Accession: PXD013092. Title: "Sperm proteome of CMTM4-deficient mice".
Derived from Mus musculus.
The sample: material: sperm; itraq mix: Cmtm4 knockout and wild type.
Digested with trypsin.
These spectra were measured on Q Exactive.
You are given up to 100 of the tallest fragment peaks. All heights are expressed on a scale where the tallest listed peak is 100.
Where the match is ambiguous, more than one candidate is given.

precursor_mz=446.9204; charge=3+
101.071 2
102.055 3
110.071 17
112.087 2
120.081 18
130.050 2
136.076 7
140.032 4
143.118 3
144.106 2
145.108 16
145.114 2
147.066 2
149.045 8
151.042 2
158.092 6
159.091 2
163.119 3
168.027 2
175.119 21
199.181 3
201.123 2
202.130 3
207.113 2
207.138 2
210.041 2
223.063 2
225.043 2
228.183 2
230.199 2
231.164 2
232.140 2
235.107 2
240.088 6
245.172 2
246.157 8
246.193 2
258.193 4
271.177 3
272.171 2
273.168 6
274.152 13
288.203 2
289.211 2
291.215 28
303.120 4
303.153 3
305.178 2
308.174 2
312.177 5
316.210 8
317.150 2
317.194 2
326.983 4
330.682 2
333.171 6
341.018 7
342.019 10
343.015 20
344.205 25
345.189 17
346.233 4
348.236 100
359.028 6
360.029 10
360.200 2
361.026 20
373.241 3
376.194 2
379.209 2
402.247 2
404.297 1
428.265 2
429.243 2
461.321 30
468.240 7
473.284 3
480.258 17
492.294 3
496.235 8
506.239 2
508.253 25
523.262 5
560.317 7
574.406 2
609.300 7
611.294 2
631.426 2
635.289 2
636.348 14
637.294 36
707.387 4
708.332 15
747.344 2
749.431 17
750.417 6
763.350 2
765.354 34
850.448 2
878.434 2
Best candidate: (itraq4)-EAYEAGLIGK(itraq4)
ID confidence: 0.99
Formula: C55[13C]6H99N13[15N]2O18; Share of listed intensity explained: 49%; Protein: NADH dehydrogenase [ubiquinone] flavoprotein 1, mitochondrial (Ndufv1, Q91YT0); Position in protein: 175-184; Species: Mus musculus; Precursor neutral mass: 1337.739 Da; Order not fixed by the main ion series: none
Fragment matches:
  291.215 y1
  348.236 y2
  461.321 y3
  231.164 y3^2
  574.406 y4
  631.426 y5
  274.152 b1
  345.189 b2
  508.253 b3
  637.294 b4
  708.332 b5
  765.354 b6
  878.434 b7
  747.344 b6-H2O
  246.157 a1
  317.194 a2
  480.258 a3
  609.300 a4
  850.448 a7
  207.113 int. AY-CO
  235.107 int. AY
  102.055 imm. E
  136.076 imm. Y
  145.108 cleaved tag